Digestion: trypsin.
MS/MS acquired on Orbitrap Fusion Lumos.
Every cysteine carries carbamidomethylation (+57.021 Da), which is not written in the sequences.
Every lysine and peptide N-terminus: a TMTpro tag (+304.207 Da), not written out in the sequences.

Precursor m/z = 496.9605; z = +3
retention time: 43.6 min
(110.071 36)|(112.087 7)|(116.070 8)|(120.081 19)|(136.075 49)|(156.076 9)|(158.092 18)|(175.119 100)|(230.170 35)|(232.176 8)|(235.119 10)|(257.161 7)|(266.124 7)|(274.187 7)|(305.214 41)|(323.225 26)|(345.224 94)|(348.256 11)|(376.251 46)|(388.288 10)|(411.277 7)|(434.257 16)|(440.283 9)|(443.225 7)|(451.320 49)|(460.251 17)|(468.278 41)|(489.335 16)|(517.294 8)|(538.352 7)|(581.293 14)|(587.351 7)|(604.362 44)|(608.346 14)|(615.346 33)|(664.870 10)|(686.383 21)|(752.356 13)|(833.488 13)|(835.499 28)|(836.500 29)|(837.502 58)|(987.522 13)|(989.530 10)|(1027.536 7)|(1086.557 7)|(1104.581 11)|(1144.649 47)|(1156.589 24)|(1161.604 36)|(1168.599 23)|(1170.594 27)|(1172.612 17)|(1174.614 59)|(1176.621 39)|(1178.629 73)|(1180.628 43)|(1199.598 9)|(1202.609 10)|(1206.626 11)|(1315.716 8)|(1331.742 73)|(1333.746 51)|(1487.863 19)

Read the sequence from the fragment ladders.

The precursor at m/z 496.9605 with charge 3+ has a neutral mass of 1487.860 Da.

y ladder, read from the C-terminal end, beginning with water plus a proton (19.018):
y1 175.119: +156.101 = R
y2 274.187: +99.068 = V
y3 345.224: +71.037 = A
y4 460.251: +115.027 = D
y6 752.356: +292.105 = tentatively E + Y, order unknown
Last y ion to MH+: 736.51 = K(+304.21) with the terminal +304.21

Reading, N- to C-terminus: K[292.105]DAVR (unresolved stretches are given as masses).

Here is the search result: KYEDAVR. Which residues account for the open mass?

292.105 Da is YE, whose residues add up to 292.106.
Calculated mass 1487.859 Da; observed 1487.860 Da.

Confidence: 99%
Labelled peaks: 112.087 [imm(R-NH3)], 136.075 [imm(Y)], 158.092 [y(1)-NH3], 175.119 [y(1)], 257.161 [y(2)-NH3], 274.187 [y(2)], 305.214 [cleaved tag], 345.224 [y(3)], 443.225 [y(4)-NH3], 460.251 [y(4)], 608.346 [b(5)++], 752.356 [y(6)], 1144.649 [b(4)]